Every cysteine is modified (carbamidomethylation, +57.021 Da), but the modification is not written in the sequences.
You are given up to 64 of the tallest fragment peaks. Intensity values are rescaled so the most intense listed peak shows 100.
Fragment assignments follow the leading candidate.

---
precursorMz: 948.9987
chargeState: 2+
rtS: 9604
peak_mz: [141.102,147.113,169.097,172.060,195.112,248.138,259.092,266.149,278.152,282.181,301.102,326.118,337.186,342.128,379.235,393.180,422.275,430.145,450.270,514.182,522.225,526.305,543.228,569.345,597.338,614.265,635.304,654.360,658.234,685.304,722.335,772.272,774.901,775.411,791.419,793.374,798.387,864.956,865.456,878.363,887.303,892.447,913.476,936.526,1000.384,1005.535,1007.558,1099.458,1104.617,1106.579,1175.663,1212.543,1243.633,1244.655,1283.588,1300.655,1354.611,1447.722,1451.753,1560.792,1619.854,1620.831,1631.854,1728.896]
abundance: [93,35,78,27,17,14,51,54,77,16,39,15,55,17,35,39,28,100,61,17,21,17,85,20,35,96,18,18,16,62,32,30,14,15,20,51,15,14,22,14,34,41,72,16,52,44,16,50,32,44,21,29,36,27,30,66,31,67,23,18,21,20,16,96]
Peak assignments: 147.113 [y1]; 278.152 [y2]; 393.180 [y3]; 522.225 [y4]; 635.304 [y5]; 722.335 [y6]; 793.374 [y7]; 892.447 [y8]; 1106.579 [y10]; 1243.633 [y11]; 1300.655 [y12]; 1447.722 [y13]; 1631.854 [y15]; 1728.896 [y16]; 864.956 [y16(2+)]; 913.476 [y17(2+)]; 169.097 [b2]; 266.149 [b3]; 337.186 [b4]; 450.270 [b5]; 597.338 [b6]; 654.360 [b7]; 791.419 [b8]; 1104.617 [b11]; 1175.663 [b12]; 1619.854 [b16]; 248.138 [b3-H2O]; 141.102 [a2]; 422.275 [a5]; 569.345 [a6]; 195.112 [internal-PP]; 282.181 [internal-PAL]; 379.235 [internal-PPAL]; 526.305 [internal-PPALF]; 865.456 [y16(2+)+i]
Best hit: APPALFGHTLVASLEDMK (confident)
Modified residues: none
Theoretical neutral mass: 1895.9815 Da
Mass error: +0.7 ppm
Measured neutral mass: 1895.983 Da
Stretches of unproven order: T9-L10

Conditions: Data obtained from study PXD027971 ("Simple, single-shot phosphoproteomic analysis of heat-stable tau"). The study's record names Macaca mulatta and Rattus norvegicus. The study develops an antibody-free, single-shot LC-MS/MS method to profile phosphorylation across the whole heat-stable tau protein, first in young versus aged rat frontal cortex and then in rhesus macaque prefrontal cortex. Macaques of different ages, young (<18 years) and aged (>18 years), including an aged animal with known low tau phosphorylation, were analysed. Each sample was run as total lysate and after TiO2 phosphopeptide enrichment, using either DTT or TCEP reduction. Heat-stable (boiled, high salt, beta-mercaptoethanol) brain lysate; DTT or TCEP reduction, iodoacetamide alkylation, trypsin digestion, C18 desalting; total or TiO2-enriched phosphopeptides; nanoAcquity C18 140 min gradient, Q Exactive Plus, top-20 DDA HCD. Recorded for this sample: material: dorsolateral prefrontal cortex; time: 25.3 years of age; age group: aged; extract: heat-stable fraction, total lysate (unenriched). Enzyme: trypsin.